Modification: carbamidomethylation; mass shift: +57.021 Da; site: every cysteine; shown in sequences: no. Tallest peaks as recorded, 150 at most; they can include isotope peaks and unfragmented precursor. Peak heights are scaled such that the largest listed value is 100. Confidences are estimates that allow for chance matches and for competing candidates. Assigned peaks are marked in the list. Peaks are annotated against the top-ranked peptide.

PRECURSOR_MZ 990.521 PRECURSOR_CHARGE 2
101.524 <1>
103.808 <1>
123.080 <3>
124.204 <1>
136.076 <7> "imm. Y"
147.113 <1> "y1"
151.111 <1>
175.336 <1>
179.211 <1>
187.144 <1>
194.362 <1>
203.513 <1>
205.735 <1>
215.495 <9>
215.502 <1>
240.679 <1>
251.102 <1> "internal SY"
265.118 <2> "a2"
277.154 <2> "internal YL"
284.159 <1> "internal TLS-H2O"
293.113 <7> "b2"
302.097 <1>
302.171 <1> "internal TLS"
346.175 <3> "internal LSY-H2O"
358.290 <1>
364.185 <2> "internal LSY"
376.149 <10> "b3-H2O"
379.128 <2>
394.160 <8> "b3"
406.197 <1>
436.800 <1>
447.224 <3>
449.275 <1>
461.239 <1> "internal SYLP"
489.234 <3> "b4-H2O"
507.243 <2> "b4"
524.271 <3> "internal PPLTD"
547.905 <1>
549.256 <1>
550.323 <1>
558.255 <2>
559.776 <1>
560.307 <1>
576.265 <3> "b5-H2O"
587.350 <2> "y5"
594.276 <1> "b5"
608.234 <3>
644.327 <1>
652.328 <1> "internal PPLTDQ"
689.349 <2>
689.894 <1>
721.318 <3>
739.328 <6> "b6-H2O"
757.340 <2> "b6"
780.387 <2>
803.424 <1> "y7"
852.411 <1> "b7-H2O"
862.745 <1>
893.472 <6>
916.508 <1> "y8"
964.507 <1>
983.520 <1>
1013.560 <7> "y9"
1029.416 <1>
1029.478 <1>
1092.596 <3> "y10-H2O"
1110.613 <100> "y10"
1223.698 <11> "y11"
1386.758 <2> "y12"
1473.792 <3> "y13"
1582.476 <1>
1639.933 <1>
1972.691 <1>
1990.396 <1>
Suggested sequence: YETLSYLPPLTDQQIAK (confidence 99%)
Molecular formula: C91H142N20O29
Backbone bonds with an ion: 11 of 16
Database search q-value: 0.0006
From protein: Ribulose bisphosphate carboxylase small subunit (cbbS, P54206)
Protein positions: 10-26
Species: Synechocystis sp.
Observed mass: 1979.027 Da
Residues the ladder does not order: Y1-E2, T11-D12, Q13-A16

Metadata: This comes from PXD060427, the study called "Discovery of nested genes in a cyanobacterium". The sample comes from Synechocystis sp. PCC 6803. Sample details: strain: PCC 6803; material: cells; genotype: wild type with plasmid pVZ322S expressing Slr1079-3xFLAG; treatment: bait: Slr1079-3xFLAG; time: 24 h after rhamnose induction; medium: CD medium (high-density cultivation); extract: anti-FLAG co-immunoprecipitation eluate. The protein sample was treated with trypsin for digestion. Instrument of acquisition: Q Exactive HF. Where isotope peaks gave a fragment's charge, it was converted to its singly charged m/z.